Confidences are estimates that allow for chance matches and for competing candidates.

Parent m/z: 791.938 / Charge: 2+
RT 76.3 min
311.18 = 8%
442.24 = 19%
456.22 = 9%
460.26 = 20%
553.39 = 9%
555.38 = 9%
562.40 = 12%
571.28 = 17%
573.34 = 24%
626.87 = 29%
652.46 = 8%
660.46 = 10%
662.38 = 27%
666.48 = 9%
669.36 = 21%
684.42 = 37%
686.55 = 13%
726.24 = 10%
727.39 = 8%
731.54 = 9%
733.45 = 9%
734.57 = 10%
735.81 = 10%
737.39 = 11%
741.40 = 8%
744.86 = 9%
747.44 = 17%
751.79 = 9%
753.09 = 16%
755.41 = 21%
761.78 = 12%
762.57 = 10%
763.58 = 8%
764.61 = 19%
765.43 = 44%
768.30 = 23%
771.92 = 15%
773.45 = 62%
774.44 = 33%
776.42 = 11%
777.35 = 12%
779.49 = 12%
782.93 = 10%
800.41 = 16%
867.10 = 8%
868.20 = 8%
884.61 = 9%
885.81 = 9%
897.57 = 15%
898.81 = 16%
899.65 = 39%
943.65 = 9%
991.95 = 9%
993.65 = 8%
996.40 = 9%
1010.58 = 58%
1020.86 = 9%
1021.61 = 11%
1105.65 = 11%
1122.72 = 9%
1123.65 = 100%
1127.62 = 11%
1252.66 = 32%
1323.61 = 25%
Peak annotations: 460.26: y4 | 573.34: y5 +I | 686.55: y6 +L | 800.41: y7 +N | 899.65: y8 +V | 1127.62: y10 +DI | 456.22: b5 | 571.28: b6 +D | 684.42: b7 +I | 897.57: b9 +VN | 1010.58: b10 +L | 1123.65: b11 +I | 1252.66: b12 +E | 1323.61: b13 +A | 442.24: y4-H2O | 555.38: y5-H2O | 669.36: y6-NH3 | 765.43: b8-H2O | 993.65: b10-NH3 | 1105.65: b11-H2O | 755.41: a8 | 782.93: prec-H2O²⁺
Top candidate: PASTVDIVNLIEAQL (confidence 0.99)
Modified residues: none; Backbone bonds with an ion: 9 of 14; Precursor neutral mass: 1581.861 Da; Stretches of unproven order: P1-V5, Q14-L15

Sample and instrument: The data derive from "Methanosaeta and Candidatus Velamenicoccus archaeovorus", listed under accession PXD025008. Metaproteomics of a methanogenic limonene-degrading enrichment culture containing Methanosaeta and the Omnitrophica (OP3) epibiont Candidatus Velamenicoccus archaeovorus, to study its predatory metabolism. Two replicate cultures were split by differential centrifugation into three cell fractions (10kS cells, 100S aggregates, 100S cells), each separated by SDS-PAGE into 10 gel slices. Recorded for this sample: run type: fraction series; organism: Methanosaeta and Candidatus Velamenicoccus archaeovorus (enrichment culture); material: cells; medium: methanogenic medium with limonene as carbon source; extract: 10 000 S pellet (10kS cells); fraction: gel slice 01. Digestion enzyme: trypsin. Acquisition: CID on LTQ Orbitrap Velos. MS2 resolution: low (0.5 m/z tolerance).